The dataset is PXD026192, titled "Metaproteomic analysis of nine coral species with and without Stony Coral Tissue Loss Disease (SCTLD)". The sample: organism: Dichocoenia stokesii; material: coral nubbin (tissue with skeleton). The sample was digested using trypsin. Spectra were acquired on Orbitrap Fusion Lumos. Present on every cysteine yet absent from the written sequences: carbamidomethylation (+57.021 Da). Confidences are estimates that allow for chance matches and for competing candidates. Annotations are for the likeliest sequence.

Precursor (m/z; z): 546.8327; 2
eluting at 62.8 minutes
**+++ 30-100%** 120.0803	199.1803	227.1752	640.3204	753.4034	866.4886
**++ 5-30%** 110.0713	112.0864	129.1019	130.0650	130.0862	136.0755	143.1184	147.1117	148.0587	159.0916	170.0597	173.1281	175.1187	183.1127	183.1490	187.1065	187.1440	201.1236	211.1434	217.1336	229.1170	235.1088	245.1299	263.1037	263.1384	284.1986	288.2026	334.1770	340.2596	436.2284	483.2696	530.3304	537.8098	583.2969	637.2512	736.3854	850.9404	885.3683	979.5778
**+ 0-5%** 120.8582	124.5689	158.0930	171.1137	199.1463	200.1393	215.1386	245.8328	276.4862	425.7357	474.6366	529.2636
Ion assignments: y1 at 175.1187, y3 at 436.2284, y4 at 583.2969, y5 at 640.3204, y6 at 753.4034, y7 at 866.4886, y8 at 979.5778, b2 at 227.1752, b3 at 340.2596, y1-NH3 at 158.0930, a2 at 199.1803, int LG-CO at 143.1184, int LG at 171.1137, int LLG at 284.1986, imm. R-NH3 at 112.0864, imm. F at 120.0803
Interpretation: LLLLGFFNR
Probability correct: 99%
Mods: none
Matched intensity: 64%
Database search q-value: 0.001
Neutral mass: 1091.651 Da